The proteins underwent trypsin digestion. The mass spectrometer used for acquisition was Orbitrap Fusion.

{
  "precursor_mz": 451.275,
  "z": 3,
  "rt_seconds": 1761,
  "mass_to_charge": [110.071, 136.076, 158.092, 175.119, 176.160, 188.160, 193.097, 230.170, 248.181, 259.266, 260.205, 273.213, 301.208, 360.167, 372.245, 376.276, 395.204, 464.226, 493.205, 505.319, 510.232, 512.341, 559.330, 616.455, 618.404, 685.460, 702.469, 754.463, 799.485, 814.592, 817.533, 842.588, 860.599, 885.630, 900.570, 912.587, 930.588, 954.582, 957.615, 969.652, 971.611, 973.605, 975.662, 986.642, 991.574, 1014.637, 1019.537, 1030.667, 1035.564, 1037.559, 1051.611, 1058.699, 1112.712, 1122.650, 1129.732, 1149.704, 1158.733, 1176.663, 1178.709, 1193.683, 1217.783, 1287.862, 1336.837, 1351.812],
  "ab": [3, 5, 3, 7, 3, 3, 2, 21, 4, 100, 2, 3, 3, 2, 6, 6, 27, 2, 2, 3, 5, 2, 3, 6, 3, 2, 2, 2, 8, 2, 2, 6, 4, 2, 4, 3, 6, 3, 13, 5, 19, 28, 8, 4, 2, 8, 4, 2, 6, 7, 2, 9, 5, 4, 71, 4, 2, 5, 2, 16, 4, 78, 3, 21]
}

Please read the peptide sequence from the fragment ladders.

The precursor ion at m/z 451.275 carries charge 3+, so its neutral mass is 1350.803 Da.

y-ion series, C-terminus onward, starting at 19.018 (water plus a proton):
y1 175.119: +156.101 = R
y3 395.204: +220.085 = perhaps G + Y (order unknown)
y4 510.232: +115.028 = maybe D
y? 1051.611: +541.379 = a stretch that the mass alone does not identify
The last y ion falls 300.20 short of MH+, which corresponds to A with the terminal +229.16

b series, read from the N-terminus, starting from a proton (1.007):
b1 301.208: +300.201 = A with the terminal +229.16
b2 372.245: +71.037 = A
b4 842.588: +470.343 = perhaps K(+229.16) + L/I (order unknown)
b5 957.615: +115.027 = maybe D
b6 1014.637: +57.022 = G
The last b ion falls 319.16 short of MH+ minus water, which corresponds to perhaps R + Y (order unknown)

Given the precursor mass, the b ion at 1014.637 and the y ion at 175.119 break bonds that are 163.06 apart: Y

What the steps support is [TMT6plex]-AA{470.343}{115.027}GYR; they leave the rest open.

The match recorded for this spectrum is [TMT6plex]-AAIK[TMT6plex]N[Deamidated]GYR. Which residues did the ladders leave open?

470.343 Da is IK[TMT6plex], whose residues add up to 470.342.
115.027 Da is N[Deamidated], whose residues add up to 115.027.
Total: 1350.803 Da calculated, 1350.803 Da from the precursor.

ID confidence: 0.99
Fragment ions: 175.119 y1, 395.204 y3, 510.232 y4, 1051.611 y7, 301.208 b1, 372.245 b2, 842.588 b4, 957.615 b5, 1014.637 b6, 158.092 y1-NH3, 493.205 y4-NH3, 273.213 a1, 814.592 a4, 986.642 a6, 1351.812 prec, 136.076 immonium Y, 230.170 whole tag